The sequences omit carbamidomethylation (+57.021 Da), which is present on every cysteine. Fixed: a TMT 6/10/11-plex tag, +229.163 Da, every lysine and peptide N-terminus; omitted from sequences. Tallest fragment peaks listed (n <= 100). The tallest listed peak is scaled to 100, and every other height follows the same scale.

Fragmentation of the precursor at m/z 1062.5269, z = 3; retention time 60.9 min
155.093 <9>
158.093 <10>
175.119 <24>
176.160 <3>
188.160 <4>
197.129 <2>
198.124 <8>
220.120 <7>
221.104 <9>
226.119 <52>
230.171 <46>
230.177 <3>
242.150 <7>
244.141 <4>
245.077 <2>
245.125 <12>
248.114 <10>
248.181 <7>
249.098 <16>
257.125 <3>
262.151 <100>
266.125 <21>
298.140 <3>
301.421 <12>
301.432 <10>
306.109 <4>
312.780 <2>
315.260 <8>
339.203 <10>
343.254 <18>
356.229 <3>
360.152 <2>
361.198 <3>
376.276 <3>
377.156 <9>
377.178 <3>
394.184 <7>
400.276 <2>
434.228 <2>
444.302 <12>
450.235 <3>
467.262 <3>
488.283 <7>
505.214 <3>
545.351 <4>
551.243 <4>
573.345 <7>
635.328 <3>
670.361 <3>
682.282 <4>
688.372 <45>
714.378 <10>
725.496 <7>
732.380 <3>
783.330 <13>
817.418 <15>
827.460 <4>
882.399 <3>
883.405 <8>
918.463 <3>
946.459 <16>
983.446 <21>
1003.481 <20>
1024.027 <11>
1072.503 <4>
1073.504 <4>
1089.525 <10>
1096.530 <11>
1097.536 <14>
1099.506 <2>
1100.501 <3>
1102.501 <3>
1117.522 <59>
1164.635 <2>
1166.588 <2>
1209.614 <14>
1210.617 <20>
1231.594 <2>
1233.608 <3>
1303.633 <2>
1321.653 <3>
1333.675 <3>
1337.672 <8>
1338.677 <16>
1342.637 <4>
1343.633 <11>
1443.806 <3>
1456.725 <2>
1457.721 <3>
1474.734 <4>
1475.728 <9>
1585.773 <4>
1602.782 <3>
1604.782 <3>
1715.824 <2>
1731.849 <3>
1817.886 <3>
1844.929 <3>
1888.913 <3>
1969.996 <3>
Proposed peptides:
* LTEDEEGNPQLQQHQLITVTMSSDSR (confidence 0.99)
Mods: only the fixed ones
Chemical formula: C129[13C]4H218N37[15N]O50S
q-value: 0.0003
Protein: Pyruvate dehydrogenase protein X component, mitochondrial (Pdhx, Q8BKZ9)
Protein's organism: Mus musculus
Observed mass: 3184.559 Da
Fragment assignments: y1 175.119 | y2 262.151 | y3 377.178 | y5 551.243 | y6 682.282 | y7 783.330 | y8 882.399 | y9 983.446 | y10 1096.530 | y11 1209.614 | y12 1337.672 | y13 1474.734 | y14 1602.782 | b1 343.254 | b2 444.302 | b3 573.345 | b4 688.372 | b5 817.418 | b6 946.459 | b7 1003.481 | b8 1117.522 | b10 1342.637 | y1-NH3 158.093 | y2-H2O 244.141 | y2-NH3 245.125 | y3-NH3 360.152 | y13-H2O 1456.725 | y14-NH3 1585.773 | b4-H2O 670.361 | b8-H2O 1099.506 | b8-NH3 1100.501 | a1 315.260 | a3 545.351 | a6 918.463 | a8 1089.525 | internal-PQ-CO 198.124 | internal-PQ 226.119 | internal-QL 242.150 | internal-ED 245.077 | internal-QQ 257.125 | internal-QH 266.125 | internal-PQL 339.203 | internal-QQH 394.184 | internal-PQLQ 467.262 | internal-PQLQQH 732.380 | intact tag 230.171 | y10 isotope 1097.536 | y11 isotope 1210.617 | y13-H2O isotope 1457.721

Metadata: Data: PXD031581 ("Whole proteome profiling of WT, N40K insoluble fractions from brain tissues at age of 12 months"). Sample from Mus musculus. Enzymatic digestion was performed using trypsin. Note that the data were acquired on Q Exactive HF with HCD fragmentation.